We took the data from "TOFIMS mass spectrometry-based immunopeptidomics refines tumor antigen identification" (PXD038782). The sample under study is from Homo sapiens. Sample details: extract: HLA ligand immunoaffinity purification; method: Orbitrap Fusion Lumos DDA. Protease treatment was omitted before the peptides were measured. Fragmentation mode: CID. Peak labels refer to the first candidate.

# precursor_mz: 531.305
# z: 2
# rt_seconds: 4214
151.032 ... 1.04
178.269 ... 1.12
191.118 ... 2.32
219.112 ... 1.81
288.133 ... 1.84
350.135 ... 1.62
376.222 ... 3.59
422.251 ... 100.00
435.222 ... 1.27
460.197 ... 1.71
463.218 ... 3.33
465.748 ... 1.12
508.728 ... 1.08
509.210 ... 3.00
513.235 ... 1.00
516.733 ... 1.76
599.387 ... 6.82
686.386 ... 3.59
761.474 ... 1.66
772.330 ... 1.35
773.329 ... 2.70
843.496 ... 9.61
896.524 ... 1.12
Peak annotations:
422.251: y7^2+
843.496: y7
686.386: b6
376.222: y3
191.118: a2
219.112: b2
896.524: b8
Best candidate: AFPEKIPLF
ID confidence: 90%
Modifications: none; Molecular formula: C54H80N10O12; Theoretical neutral mass: 1060.5957 Da; Cleavages seen: 3 of 8; From protein: AF4/FMR2 family member 1 (AFF1, P51825)